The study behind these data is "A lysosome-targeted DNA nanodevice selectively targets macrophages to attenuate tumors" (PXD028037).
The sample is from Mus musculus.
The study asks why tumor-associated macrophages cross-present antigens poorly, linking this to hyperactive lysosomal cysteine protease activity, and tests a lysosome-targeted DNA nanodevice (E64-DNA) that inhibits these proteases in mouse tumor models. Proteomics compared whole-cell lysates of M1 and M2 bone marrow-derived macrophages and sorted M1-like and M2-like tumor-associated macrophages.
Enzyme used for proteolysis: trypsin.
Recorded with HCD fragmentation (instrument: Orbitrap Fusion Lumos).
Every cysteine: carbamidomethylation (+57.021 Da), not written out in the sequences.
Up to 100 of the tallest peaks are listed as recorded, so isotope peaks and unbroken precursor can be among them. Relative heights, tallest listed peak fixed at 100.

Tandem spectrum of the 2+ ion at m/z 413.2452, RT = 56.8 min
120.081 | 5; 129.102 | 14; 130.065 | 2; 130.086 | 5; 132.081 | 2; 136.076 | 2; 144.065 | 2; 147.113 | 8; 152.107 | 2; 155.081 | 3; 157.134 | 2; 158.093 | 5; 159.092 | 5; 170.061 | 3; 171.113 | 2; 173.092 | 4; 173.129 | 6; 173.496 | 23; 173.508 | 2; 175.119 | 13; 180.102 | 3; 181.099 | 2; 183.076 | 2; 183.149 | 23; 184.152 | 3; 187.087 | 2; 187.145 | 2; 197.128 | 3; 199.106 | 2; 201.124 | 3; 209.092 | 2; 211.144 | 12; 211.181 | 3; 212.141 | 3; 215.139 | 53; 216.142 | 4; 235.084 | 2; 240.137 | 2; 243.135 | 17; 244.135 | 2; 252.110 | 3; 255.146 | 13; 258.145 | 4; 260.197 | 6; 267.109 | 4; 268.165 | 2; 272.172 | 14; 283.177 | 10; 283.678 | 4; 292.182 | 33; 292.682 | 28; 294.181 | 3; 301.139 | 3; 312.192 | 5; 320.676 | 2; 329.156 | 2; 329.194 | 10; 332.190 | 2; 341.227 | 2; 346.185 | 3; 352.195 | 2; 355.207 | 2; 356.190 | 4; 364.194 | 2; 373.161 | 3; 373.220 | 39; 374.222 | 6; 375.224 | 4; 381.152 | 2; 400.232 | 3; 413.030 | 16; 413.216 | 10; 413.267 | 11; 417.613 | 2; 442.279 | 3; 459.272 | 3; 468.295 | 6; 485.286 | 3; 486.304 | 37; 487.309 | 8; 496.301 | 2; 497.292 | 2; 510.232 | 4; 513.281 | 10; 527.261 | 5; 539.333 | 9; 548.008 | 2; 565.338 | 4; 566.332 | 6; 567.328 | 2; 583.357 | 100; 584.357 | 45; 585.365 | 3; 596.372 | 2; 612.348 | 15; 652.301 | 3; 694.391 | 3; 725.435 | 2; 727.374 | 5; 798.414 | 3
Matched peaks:
ion	m/z
y1+ +R	175.119
y2+ +P	272.172
y3+ +T	373.220
y4+ +L	486.304
y5+ +P	583.357
y5++	292.182
b2+ +LE	243.135
y1-NH3+	158.093
y2-NH3+	255.146
y3-H2O+	355.207
y3-NH3+	356.190
y4-H2O+	468.295
y5-NH3+	566.332
y5-H2O++	283.177
y6-H2O+	694.391
a2+	215.139
a3+	312.192
internal TP-CO	171.113
internal TP-H2O	181.099
internal PL-CO	183.149
internal TP	199.106
internal PL	211.144
internal PL-CO isotope	184.152
a2+ isotope	216.142
y5-H2O++ isotope	283.678
y3+ isotope	374.222
y4+ isotope	487.309
y5+ isotope	584.357
y5+ 2nd isotope	585.365
Sequence: LEPLTPR 99%
Molecular formula: C37H64N10O11
Theoretical neutral mass: 824.4756 Da
Precursor error: +0.3 ppm
Intensity explained: 59%
Bonds covered: 5 of 6
From protein: Sphingosine kinase 2 (Sphk2, Q9JIA7)
Residues: 574-580
Organism: Mus musculus
Measured neutral mass: 824.476 Da
Stretches of unproven order: L1-E2
Further peaks fit a co-eluting peptide: AIRDGVIEASINHEK, charge 4, m/z 413.72; its peaks: y1+ 147.113, y3+ 413.216, b5+ 513.281, y4+ 527.261, b6+ 612.348, b7+ 725.435, y6+ 727.374, y7+ 798.414